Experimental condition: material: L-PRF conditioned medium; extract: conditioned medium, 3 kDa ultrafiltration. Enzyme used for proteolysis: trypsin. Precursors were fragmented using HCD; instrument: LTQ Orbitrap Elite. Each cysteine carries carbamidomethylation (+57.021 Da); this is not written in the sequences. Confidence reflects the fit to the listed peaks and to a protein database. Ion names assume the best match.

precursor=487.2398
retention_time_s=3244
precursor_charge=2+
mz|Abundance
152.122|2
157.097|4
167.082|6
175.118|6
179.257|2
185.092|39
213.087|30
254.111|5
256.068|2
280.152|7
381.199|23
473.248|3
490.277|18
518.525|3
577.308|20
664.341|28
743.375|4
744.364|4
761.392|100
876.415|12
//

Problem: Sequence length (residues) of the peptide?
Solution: Residue count: 9.

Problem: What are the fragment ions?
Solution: 175.118 y1, 490.277 y4, 577.308 y5, 664.341 y6, 761.392 y7, 381.199 y7^2, 876.415 y8, 213.087 b2, 473.248 y4-17, 280.152 y5-18^2, 743.375 y7-18, 744.364 y7-17, 185.092 a2

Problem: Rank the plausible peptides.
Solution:
1) PDPSSPAFR [confident]

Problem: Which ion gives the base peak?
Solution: The m/z 761.392 peak is y7, meaning the last 7 residues (PSSPAFR), charge 1+.

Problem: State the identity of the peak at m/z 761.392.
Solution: At m/z 761.392 the ion is y7, which denotes the last 7 residues (PSSPAFR), charge 1+.